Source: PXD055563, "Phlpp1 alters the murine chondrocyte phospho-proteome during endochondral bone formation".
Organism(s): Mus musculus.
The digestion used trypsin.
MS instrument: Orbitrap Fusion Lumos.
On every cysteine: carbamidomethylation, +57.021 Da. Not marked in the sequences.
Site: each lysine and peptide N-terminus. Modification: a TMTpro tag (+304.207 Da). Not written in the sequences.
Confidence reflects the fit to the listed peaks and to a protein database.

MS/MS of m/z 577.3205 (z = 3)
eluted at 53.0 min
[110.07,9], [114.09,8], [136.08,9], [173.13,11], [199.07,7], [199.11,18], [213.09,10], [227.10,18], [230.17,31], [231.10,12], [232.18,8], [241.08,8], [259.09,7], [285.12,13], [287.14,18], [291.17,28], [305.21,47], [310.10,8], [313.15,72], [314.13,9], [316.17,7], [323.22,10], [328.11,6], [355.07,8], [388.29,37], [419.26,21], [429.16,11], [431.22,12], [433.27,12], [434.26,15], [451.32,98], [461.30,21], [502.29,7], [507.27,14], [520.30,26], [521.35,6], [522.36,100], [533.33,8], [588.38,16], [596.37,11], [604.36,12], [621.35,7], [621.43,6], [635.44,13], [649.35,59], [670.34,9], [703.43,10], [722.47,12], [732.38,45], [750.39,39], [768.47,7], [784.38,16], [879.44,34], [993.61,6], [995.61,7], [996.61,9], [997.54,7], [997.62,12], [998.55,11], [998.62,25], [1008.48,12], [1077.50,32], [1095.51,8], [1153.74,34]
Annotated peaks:
y1 +K	451.32
y2 +A	522.36
y3 +L	635.44
y4 +S	722.47
b1 +N	419.26
b2 +T	520.30
b3 +E	649.35
b4 +T	750.39
b5 +E	879.44
b6 +E	1008.48
b7 +S	1095.51
b2-H2O	502.29
b4-H2O	732.38
b7-H2O	1077.50
a3	621.35
int(TE-H2O)	213.09
int(TE)	231.10
int(EE-H2O)	241.08
int(EE)	259.09
tag ion	305.21
Proposed peptide: NTETEESLAK
Match confidence: near certain, 99%
PTMs: only the fixed ones
Elemental formula: C61[13C]14H126N14[15N]4O27
Precursor mass error: +0.3 ppm
Bonds covered: 9 of 9
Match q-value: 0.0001
Species: Mus musculus